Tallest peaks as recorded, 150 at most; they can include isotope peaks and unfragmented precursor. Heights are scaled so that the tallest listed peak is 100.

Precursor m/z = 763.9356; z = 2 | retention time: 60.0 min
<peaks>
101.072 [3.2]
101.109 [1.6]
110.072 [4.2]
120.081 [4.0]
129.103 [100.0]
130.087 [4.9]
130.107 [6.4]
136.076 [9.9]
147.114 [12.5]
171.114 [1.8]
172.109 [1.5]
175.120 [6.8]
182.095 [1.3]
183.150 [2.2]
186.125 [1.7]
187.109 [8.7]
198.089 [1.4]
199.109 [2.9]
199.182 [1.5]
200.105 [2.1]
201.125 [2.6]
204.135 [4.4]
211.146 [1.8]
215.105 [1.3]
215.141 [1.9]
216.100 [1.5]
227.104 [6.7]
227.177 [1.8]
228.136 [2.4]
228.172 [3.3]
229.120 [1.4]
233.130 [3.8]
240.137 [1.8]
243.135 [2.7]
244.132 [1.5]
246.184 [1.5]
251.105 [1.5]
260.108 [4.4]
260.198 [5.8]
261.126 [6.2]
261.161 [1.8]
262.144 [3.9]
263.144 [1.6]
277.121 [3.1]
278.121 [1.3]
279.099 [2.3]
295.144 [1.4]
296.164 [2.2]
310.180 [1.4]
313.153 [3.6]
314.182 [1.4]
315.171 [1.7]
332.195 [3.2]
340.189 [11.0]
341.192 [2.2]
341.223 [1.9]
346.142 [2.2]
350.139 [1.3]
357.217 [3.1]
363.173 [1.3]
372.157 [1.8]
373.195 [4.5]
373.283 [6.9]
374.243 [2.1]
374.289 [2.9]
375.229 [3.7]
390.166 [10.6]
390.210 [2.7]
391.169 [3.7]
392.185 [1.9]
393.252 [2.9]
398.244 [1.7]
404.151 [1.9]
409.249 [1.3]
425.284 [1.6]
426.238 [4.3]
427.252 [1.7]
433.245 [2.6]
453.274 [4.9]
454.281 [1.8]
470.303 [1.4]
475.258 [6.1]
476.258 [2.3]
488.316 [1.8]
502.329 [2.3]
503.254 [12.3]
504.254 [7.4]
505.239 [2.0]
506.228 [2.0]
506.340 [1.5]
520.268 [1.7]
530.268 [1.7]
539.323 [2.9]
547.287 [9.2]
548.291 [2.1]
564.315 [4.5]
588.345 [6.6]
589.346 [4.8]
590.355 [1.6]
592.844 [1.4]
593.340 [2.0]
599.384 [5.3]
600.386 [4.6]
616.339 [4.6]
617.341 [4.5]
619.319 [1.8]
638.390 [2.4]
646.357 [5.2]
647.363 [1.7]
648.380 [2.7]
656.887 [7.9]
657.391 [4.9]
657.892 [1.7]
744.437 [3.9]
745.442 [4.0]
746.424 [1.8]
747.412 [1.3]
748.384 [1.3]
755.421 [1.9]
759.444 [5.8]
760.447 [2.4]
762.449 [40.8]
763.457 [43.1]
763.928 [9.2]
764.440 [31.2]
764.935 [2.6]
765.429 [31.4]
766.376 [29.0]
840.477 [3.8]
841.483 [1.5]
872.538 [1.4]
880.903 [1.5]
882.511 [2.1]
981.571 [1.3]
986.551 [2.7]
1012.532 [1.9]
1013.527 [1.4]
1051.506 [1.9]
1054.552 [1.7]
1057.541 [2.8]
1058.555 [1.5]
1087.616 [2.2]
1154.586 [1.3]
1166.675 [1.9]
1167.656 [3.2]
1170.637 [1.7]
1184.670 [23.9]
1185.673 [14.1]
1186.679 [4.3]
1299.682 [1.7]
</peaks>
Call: DVKPTNILVNTQGK (0.99)
Modifications: none
Formula: C66H115N19O22
Monoisotopic mass: 1525.8464 Da
Explained intensity: 35%
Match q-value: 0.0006
Order not shown by the fragments: D1-V2, T5-I7
Identified fragments: 101.072 (imm. Q) | 101.109 (imm. K) | 129.103 (y1-H2O) | 130.087 (y1-NH3) | 130.107 (y1-H2O isotope) | 147.114 (y1) | 186.125 (y2-H2O) | 187.109 (a2) | 204.135 (y2) | 215.105 (b2) | 295.144 (PTN-H2O internal) | 313.153 (PTN internal) | 314.182 (y3-H2O) | 315.171 (y3-NH3) | 332.195 (y3) | 341.223 (NIL internal) | 426.238 (PTNI internal) | 433.245 (y4) | 539.323 (PTNIL internal) | 547.287 (y5) | 548.291 (y5 isotope) | 592.844 (y11++) | 593.340 (y11++ isotope) | 638.390 (PTNILV internal) | 646.357 (y6) | 647.363 (y6 isotope) | 648.380 (y12-NH3++) | 656.887 (y12++) | 657.391 (y12++ isotope) | 657.892 (y12++ 2nd isotope) | 755.421 (precursor-NH3++) | 759.444 (y7) | 760.447 (y7 isotope) | 1087.616 (y10) | 1167.656 (y11-NH3) | 1184.670 (y11) | 1185.673 (y11 isotope) | 1186.679 (y11 2nd isotope)

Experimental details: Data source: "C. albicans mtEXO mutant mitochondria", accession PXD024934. The sample was sourced from Candida albicans. Sample conditions: material: isolated mitochondria; extract: FASP trypsin digest. Digestion enzyme: trypsin. Instrument and fragmentation method: LTQ Orbitrap Elite, HCD.